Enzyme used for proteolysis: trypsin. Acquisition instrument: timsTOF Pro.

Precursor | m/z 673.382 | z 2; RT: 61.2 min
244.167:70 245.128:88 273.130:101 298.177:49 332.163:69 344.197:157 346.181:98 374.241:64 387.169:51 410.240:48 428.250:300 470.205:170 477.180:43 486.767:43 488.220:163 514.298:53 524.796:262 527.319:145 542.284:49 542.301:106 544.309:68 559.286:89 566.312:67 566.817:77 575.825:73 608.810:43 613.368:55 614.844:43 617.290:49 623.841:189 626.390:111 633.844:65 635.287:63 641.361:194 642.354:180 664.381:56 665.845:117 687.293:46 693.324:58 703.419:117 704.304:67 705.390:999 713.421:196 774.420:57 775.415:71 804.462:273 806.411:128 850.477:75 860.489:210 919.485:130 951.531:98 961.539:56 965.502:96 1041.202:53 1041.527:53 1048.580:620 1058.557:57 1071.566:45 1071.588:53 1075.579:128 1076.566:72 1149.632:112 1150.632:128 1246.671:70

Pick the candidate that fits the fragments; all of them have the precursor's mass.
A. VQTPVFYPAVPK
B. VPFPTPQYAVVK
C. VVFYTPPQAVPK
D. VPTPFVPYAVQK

D fits best. Series b and y, matched ions: 3 for A, 6 for B, 3 for C and 12 for D.

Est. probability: 99%
Explained peaks: y3 (374.241), y6 (705.390), y7 (804.462), y8 (951.531), y9 (1048.580), y9++ (524.796), y10 (1149.632), y11++ (623.841), b3 (298.177), b5 (542.301), b6 (641.361), b10 (1071.588), y4-NH3 (428.250), y10-H2O++ (566.312), y11-H2O++ (614.844), a6 (613.368), precursor-H2O++ (664.381), int(PF) (245.128), int(PYA) (332.163), int(PFV) (344.197), int(PYAVQ) (559.286), y10-H2O++ isotope (566.817), y10 isotope (1150.632)